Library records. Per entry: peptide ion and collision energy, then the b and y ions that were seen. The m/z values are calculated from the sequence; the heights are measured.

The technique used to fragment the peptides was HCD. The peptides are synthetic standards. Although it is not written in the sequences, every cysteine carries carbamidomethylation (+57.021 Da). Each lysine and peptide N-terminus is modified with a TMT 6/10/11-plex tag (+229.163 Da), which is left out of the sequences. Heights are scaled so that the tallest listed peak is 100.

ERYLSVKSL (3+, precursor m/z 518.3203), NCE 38
132.102 14 y(1)
219.134 31 y(2)
258.161 52 b(2)++
339.692 12 b(3)++
359.213 13 b(1)
396.234 13 b(4)++
439.750 22 b(5)++
489.285 13 b(6)++
515.314 6 b(2)
576.392 100 y(3)
597.874 24 y(8)++
667.913 9 b(7)++
675.460 34 y(4)
762.492 64 y(5)
875.576 16 y(6)
878.493 8 b(5)
977.562 10 b(6)
1038.640 12 y(7)

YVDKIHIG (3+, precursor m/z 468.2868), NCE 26
189.123 7 y(2)
326.182 5 y(3)
398.766 2 y(5)++
482.797 18 b(4)++
539.339 100 b(5)++
607.329 5 b(3)
607.869 64 b(6)++

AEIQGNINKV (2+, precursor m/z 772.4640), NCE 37
301.207 33 b(1)
430.250 100 b(2)
475.344 23 y(2)
543.334 42 b(3)
589.387 37 y(3)
671.393 31 b(4)
702.471 8 y(4)
713.925 20 b(9)++
728.414 13 b(5)
816.514 10 y(5)
842.457 35 b(6)
873.536 33 y(6)
955.541 17 b(7)
1001.594 23 y(7)
1069.584 12 b(8)
1114.678 12 y(8)
1243.721 10 y(9)

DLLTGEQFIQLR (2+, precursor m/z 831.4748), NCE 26
175.119 53 y(1)
288.203 12 y(2)
345.197 84 b(1)
416.262 17 y(3)
458.281 69 b(2)
529.346 10 y(4)
571.365 100 b(3)
672.413 47 b(4)
676.414 12 y(5)
729.434 8 b(5)
804.473 51 y(6)
858.477 53 b(6)
933.515 9 y(7)
986.536 31 b(7)
990.537 51 y(8)
1091.584 85 y(9)
1133.604 31 b(8)
1204.668 47 y(10)
1246.688 36 b(9)
1317.753 53 y(11)
1374.747 22 b(10)
1487.831 24 b(11)

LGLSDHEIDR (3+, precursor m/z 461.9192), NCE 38
175.119 90 y(1)
290.146 15 y(2)
335.169 38 y(5)++
343.254 25 b(1)
392.683 5 y(6)++
400.276 82 b(2)
403.230 62 y(3)
426.742 19 b(6)++
436.199 4 y(7)++
491.264 8 b(7)++
513.360 37 b(3)
521.252 4 y(9)++
532.273 94 y(4)
600.392 19 b(4)
669.331 28 y(5)
715.419 100 b(5)
784.358 6 y(6)
871.390 7 y(7)
1041.496 5 y(9)

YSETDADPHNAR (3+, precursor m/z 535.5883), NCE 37
175.119 9 y(1)
246.156 7 y(2)
249.133 64 y(4)++
297.659 100 y(5)++
355.172 2 y(6)++
360.199 44 y(3)
390.691 3 y(7)++
393.234 15 b(1)
480.266 16 b(2)
497.258 57 y(4)
594.311 83 y(5)
609.308 34 b(3)
709.338 5 y(6)
710.356 13 b(4)
780.375 3 y(7)
825.383 61 b(5)
895.402 4 y(8)
896.420 10 b(6)
996.449 1 y(9)
1011.447 50 b(7)

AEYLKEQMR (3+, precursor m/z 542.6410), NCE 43
175.119 100 y(1)
301.207 28 b(1)
306.159 12 y(2)
430.250 52 b(2)
434.218 27 y(3)
460.763 5 y(5)++
517.305 14 y(6)++
532.331 37 b(5)++
563.261 9 y(4)
593.313 39 b(3)
596.853 27 b(6)++
598.837 14 y(7)++
660.882 14 b(7)++
663.358 7 y(8)++
706.397 15 b(4)
726.402 19 b(8)++
920.518 3 y(5)
1196.666 2 y(7)